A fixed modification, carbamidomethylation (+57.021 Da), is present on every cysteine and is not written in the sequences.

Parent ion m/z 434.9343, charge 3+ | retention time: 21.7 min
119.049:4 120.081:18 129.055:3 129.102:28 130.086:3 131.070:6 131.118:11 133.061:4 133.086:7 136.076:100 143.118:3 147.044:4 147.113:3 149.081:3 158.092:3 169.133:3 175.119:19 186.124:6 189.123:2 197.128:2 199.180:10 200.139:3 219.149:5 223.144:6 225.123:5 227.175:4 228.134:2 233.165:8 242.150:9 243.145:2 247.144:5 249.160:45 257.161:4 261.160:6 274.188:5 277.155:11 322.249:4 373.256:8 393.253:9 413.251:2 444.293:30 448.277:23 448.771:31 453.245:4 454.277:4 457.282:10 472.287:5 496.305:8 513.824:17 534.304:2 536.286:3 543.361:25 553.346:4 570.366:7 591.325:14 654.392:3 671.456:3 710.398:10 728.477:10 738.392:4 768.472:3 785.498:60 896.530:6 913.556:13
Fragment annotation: 175.119 is y1 +R, 274.188 is y2 +V, 373.256 is y3 +V, 444.293 is y4 +A, 543.361 is y5 +V, 671.456 is y6 +K, 728.477 is y7 +G, 785.498 is y8 +G, 393.253 is y8(2+), 913.556 is y9 +Q, 457.282 is y9(2+), 513.824 is y10(2+) +L, 570.366 is y11(2+) +L, 277.155 is b2 +YL, 158.092 is y1-17, 257.161 is y2-17, 768.472 is y8-17, 896.530 is y9-17, 448.771 is y9-17(2+), 249.160 is a2, 186.124 is GK internal, 199.180 is LL-28 internal, 227.175 is LL internal, 242.150 is LQ internal, 243.145 is GGK internal, 136.076 is imm Y
Possible identities:
1. YLLQGGKVAVVR (prob. 0.99)
Modifications: none | Formula: C60H103N17O15 | Cleavages seen: 11 of 11 | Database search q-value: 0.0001 | Protein: Large ribosomal subunit protein uL13 (RpL13A, Q9VNE9) | Location: 28-39 | Organism: Drosophila melanogaster | Precursor neutral mass: 1301.781 Da

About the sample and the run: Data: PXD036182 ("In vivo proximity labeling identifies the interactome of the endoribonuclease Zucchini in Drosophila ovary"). The biological material was derived from Drosophila melanogaster. The digestion used trypsin. Spectra were acquired by HCD fragmentation; the instrument was Orbitrap Eclipse.